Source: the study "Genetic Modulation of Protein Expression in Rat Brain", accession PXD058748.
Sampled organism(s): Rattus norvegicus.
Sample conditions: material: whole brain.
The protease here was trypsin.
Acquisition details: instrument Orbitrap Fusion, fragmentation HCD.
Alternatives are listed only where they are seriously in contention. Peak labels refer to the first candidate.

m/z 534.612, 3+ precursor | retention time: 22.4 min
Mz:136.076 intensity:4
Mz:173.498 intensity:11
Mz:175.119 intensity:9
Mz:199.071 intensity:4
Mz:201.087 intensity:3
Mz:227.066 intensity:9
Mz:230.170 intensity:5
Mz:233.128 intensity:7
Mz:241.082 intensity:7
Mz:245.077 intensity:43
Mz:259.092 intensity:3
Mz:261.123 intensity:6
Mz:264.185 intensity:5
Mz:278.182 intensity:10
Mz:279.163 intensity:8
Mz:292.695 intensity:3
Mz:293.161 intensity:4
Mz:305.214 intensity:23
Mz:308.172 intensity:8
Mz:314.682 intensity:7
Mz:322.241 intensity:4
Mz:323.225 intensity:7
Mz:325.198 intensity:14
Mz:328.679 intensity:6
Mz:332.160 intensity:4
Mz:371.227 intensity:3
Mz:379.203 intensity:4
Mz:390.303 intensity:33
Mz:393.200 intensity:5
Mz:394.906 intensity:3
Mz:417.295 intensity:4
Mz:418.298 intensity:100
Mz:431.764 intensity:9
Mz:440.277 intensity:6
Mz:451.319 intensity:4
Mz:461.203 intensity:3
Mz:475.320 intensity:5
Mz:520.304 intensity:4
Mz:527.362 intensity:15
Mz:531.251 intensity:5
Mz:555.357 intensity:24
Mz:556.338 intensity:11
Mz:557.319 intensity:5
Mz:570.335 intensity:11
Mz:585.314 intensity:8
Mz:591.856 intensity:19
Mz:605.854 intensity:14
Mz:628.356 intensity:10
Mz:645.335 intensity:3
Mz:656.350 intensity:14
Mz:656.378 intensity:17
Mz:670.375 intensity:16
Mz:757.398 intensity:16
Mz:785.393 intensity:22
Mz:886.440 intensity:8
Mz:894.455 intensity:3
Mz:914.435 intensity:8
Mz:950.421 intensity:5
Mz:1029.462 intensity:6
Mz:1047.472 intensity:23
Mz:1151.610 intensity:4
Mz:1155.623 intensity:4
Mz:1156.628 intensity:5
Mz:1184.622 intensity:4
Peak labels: {"136.076": "imm Y", "201.087": "int(AE)", "233.128": "int(PY-CO)", "241.082": "int(EE-H2O)", "245.077": "y2-H2O", "259.092": "int(EE)", "261.123": "int(PY)", "278.182": "b2^2", "305.214": "cleaved tag", "325.198": "int(PAR)", "332.160": "int(PYA)", "390.303": "a1", "418.298": "b1", "431.764": "b5-NH3^2", "440.277": "b5^2", "461.203": "int(PYAE)", "527.362": "a2", "555.357": "b2", "570.335": "b7^2", "585.314": "int(PARPY)", "605.854": "b8^2", "656.350": "int(PARPYA)", "670.375": "b9^2", "950.421": "y8", "1029.462": "y9-H2O", "1047.472": "y9"}
Candidate: [TMTpro]-LHPARPYAEED
Match probability: 99%
Other possibilities: none
PTMs: a TMTpro tag on the N-terminus | Elemental formula: C65[13C]7H109N17[15N]2O22 | Intensity explained: 61% | Backbone bonds with an ion: 7 of 10 | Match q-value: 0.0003 | Taxon: Rattus norvegicus | Measured neutral mass: 1600.814 Da | Order taken from the database: A4-R5, P6-Y7, E10-D11